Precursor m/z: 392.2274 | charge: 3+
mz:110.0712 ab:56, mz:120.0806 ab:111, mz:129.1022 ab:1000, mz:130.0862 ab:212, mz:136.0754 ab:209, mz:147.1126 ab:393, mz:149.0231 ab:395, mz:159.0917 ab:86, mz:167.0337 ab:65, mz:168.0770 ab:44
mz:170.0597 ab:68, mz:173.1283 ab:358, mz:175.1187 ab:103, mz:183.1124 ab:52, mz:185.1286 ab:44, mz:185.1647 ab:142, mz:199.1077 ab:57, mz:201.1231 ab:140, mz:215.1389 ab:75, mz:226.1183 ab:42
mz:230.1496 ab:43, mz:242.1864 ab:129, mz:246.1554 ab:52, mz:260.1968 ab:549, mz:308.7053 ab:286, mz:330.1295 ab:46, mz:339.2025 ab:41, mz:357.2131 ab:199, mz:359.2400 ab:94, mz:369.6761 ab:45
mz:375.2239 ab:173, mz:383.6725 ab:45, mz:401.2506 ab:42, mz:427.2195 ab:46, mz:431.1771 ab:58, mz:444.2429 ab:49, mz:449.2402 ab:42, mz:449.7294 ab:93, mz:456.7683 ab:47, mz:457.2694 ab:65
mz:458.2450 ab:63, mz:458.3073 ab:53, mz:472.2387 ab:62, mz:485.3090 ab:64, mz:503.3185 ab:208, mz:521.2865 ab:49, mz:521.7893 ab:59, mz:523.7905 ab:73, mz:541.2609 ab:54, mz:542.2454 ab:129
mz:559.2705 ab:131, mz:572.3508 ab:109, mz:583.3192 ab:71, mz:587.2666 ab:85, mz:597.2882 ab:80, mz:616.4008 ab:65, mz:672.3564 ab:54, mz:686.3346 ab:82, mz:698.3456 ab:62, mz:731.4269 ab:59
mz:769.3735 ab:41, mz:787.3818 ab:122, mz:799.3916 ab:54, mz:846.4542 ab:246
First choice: KTVDDLKDLK, 0.99
Modifications: none
Monoisotopic mass: 1173.6605 Da
Error: -0.1 ppm
Share of listed intensity explained: 64%
Bond coverage: 9 of 9
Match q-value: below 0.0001
Taxon: Enterocloster citroniae
Precursor neutral mass: 1173.660 Da
Order not shown by the fragments: none
Fragment ions:
y1-H2O+	129.1022
y2+	260.1968
y1+	147.1126
internal TV-CO	173.1283
y5++	308.7053
y7+	846.4542
y1-NH3+	130.0862
y4+	503.3185
y3-H2O+	357.2131
y3+	375.2239
internal TV	201.1231
b5+	559.2705
y2-H2O+	242.1864
b5-NH3+	542.2454
b8-NH3++	449.7294
y9++	523.7905
y5+	616.4008
y4-H2O+	485.3090
b8++	458.2450
internal DDLK	472.2387
y6+	731.4269
internal TVDD	431.1771
b6+	672.3564
b5-H2O+	541.2609
internal TV-H2O	183.1124
b4+	444.2429
internal VDD	330.1295
b4-NH3+	427.2195
b2+	230.1496
b8-H2O++	449.2402

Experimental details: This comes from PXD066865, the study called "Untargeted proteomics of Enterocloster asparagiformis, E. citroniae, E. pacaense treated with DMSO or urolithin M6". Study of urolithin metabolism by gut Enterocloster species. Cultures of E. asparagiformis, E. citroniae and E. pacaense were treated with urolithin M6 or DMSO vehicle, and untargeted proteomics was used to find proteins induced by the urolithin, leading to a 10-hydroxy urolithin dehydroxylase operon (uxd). Sample conditions: material: cell lysate; treatment: vehicle (DMSO); time: 4 h. Digested with trypsin. The instrument was Orbitrap Fusion.